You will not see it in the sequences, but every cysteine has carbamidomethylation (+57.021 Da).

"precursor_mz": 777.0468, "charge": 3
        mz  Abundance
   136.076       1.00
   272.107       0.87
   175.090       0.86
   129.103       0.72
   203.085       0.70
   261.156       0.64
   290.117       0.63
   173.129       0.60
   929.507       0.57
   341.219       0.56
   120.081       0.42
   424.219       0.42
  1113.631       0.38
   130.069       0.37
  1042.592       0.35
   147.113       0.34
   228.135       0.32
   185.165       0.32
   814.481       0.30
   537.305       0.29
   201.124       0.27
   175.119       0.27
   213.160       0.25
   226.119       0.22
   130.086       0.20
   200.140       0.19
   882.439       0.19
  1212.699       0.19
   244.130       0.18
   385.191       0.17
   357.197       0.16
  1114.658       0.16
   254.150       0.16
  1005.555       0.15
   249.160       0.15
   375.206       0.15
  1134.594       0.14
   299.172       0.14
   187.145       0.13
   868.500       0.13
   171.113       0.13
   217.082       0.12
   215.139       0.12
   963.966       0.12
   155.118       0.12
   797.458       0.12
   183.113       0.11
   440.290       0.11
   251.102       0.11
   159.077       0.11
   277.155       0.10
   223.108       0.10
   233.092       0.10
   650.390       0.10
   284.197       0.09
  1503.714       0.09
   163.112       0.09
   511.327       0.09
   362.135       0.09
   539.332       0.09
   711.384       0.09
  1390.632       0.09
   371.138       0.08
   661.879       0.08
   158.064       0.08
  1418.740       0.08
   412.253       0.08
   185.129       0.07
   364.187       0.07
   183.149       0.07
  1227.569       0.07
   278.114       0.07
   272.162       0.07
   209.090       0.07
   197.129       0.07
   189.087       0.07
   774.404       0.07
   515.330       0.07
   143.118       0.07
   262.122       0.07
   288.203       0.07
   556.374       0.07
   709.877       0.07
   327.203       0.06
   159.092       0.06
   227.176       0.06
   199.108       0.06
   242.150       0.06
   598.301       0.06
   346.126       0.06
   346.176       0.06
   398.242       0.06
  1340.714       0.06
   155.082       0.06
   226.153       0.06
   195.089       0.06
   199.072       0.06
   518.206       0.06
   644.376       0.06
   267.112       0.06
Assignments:
mz,ion
147.11,y(1)
261.16,y(2)
424.22,y(3)
537.31,y(4)
650.39,y(5)
797.46,y(6)
868.50,y(7)
1005.56,y(8)
1134.59,y(9)
1418.74,y(12)
709.88,y(12)^2
774.40,y(13)^2
882.44,y(15)^2
963.97,y(16)^2
203.09,b(2)
290.12,b(3)
129.10,y(1)-18
130.09,y(1)-17
244.13,y(2)-17
272.11,b(3)-18
385.19,b(4)-18
175.09,a(2)
262.12,a(3)
159.08,internal-AS
173.13,internal-SI-28
183.11,internal-SI-18
189.09,internal-SE-28
199.07,internal-SE-18
200.14,internal-NI-28
201.12,internal-SI
217.08,internal-SE
223.11,internal-YS-28
227.18,internal-IL
228.14,internal-NI
233.09,internal-YS-18
249.16,internal-IY-28
251.10,internal-YS
254.15,internal-ASI-18
272.16,internal-ASI
277.16,internal-IY
278.11,internal-YN
346.13,internal-SEE
346.18,internal-SIY-18
364.19,internal-SIY
120.08,F immonium
136.08,Y immonium
Assignment: MASIYSEEGNIEHAFILYNK, 0.99
Modified residues: none; Formula: C105H157N25O33S; Calculated mass: 2328.1096 Da; Precursor mass error: +3.8 ppm; Explained intensity: 61%; Bonds covered: 15 of 19; Precursor neutral mass: 2328.119 Da; Residues the ladder does not order: M1-A2, S6-E7, G9-I11

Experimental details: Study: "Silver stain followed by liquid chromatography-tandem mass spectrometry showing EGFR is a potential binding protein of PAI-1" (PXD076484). The sample under study is from Homo sapiens. Recorded for this sample: strain: Panc-1; material: pancreatic ductal adenocarcinoma cells; treatment: pull-down with bait Flag-PAI-1; extract: anti-Flag immunoprecipitate. Proteins were digested with trypsin. Acquisition: HCD on Q Exactive Plus.